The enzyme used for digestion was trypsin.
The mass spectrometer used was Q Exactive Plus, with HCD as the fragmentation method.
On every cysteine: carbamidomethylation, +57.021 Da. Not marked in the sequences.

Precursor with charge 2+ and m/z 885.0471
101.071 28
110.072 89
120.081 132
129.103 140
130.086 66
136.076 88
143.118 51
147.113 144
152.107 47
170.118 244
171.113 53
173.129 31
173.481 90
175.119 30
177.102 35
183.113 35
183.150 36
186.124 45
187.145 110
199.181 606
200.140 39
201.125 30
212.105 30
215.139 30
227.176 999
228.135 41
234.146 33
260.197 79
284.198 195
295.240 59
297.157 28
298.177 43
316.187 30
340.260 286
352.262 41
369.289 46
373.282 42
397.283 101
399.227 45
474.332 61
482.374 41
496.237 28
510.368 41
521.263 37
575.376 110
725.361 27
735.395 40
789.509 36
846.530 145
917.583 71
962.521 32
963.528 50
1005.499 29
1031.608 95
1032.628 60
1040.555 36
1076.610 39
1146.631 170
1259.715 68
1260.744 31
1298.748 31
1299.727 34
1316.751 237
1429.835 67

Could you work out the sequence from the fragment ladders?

The 2+ precursor ion, m/z 885.0471, has neutral mass 1768.080 Da.

From the C-terminus, the y series, with water plus one proton (19.018) as its origin:
y1 147.113: +128.095 = K
y2 260.197: +113.084 = L/I
y3 373.282: +113.085 = L/I
y4 474.332: +101.050 = T
y5 575.376: +101.044 = T
y? 789.509: +214.133 = a gap (could be L/I + T, in either order)
y? 846.530: +57.021 = G
y? 917.583: +71.053 = A
y? 1031.608: +114.025 = N
y? 1146.631: +115.023 = D
y? 1259.715: +113.084 = L/I
y? 1316.751: +57.036 = G
y? 1429.835: +113.084 = L/I
The whole peptide (MH+) lies 339.25 above the last y ion, matching unidentified residues

b ions: N-terminus first, starting mass one proton (1.007):
b2 227.176: +226.169 = perhaps L/I + L/I
b3 340.260: +113.084 = L/I
b5 510.368: +170.108 = a gap (could be A + V, or G + L/I, in either order)

From these steps alone: (226.169 Da)LLGLDNAG(214.133 Da)TTLLK. Mass does not tell L from I, so L stands for either.

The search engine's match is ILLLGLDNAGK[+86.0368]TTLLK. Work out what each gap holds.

226.169: IL, 226.168 by calculation
214.133: K[+86.0368], 214.132 by calculation
Calculated mass 1768.071 Da; observed 1768.080 Da.

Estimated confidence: 0.90
Identified fragments: 129.103 y1-H2O; 130.086 y1-NH3; 143.118 int(LG-CO); 147.113 y1; 171.113 int(LG); 187.145 int(TL-CO); 199.181 a2; 215.139 int(TL); 227.176 b2; 260.197 y2; 284.198 int(LLG); 298.177 int(K[+86.0368]T-H2O); 316.187 int(K[+86.0368]T); 340.260 b3; 373.282 y3; 397.283 int(LLLG); 399.227 int(LGLD); 474.332 y4; 482.374 a5; 510.368 b5; 575.376 y5; 789.509 y6; 846.530 y7; 917.583 y8; 1031.608 y9; 1146.631 y10; 1259.715 y11; 1298.748 y12-H2O; 1299.727 y12-NH3; 1316.751 y12; 1429.835 y13